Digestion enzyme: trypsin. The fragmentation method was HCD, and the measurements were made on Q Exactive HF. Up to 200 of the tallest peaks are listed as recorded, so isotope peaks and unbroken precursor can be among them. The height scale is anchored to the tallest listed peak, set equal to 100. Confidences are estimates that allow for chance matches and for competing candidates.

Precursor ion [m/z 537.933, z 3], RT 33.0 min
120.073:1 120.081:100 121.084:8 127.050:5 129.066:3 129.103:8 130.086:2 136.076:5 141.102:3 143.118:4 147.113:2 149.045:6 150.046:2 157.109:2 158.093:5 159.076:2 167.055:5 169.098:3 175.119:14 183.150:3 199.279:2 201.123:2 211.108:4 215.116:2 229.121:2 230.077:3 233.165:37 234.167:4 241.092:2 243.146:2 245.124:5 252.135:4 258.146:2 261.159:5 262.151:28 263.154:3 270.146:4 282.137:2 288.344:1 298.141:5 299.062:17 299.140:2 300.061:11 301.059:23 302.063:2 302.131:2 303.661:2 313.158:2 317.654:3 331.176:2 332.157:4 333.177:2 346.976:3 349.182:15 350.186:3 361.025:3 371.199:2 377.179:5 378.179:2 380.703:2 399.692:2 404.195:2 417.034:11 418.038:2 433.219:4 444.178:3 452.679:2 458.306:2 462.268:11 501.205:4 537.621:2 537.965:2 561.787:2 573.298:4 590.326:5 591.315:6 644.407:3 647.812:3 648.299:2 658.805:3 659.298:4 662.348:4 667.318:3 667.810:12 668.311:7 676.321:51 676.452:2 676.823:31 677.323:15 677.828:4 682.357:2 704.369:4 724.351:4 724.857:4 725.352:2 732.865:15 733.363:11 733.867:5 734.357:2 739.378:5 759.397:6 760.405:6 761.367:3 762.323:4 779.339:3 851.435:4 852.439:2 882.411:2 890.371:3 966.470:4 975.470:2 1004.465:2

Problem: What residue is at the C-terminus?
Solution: R, arginine.

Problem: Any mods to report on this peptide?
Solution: Yes, the peptide has carbamidomethylation on D4.

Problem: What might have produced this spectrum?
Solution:
1. FLGD[+57.0215]RDFNQLSSR: 85%
2. other: 15%

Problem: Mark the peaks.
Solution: y1 = 175.119, y2 = 262.151, y3 = 349.182, y4 = 462.268, y5 = 590.326, y6 = 704.369, y7 = 851.435, y8 = 966.470, y9 2+ = 561.787, y10 2+ = 647.812, y11 2+ = 676.321, y12 2+ = 732.865, b2 = 261.159, y1-H2O = 157.109, y1-NH3 = 158.093, y2-NH3 = 245.124, y3-H2O = 331.176, y3-NH3 = 332.157, y5-NH3 = 573.298, y11-NH3 2+ = 667.810, y12-NH3 2+ = 724.351, b2-H2O = 243.146, b8-H2O = 1004.465, b11-NH3 2+ = 667.318, a2 = 233.165, internal-LS = 201.123, internal-GD[+57.0215] = 230.077, internal-GD[+57.0215]RD = 501.205, imm. F = 120.081, imm. F iso1 = 121.084, a2 iso1 = 234.167, y2 iso1 = 263.154, y3 iso1 = 350.186, y11-NH3 2+ iso1 = 668.311, y11 2+ iso1 = 676.823, y11 2+ iso2 = 677.323, y11 2+ iso3 = 677.828, y12-NH3 2+ iso1 = 724.857, y12 2+ iso1 = 733.363, y12 2+ iso2 = 733.867, y7 iso1 = 852.439

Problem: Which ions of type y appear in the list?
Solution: y1, y2, y3, y4, y5, y6, y7, y8, y9, y10, y11 and y12.

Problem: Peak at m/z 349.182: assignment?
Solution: The peak at m/z 349.182 comes from y3, that is, the last 3 residues (SSR), charge 1+.

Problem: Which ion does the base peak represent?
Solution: m/z 120.081 is imm. F: the immonium ion of phenylalanine.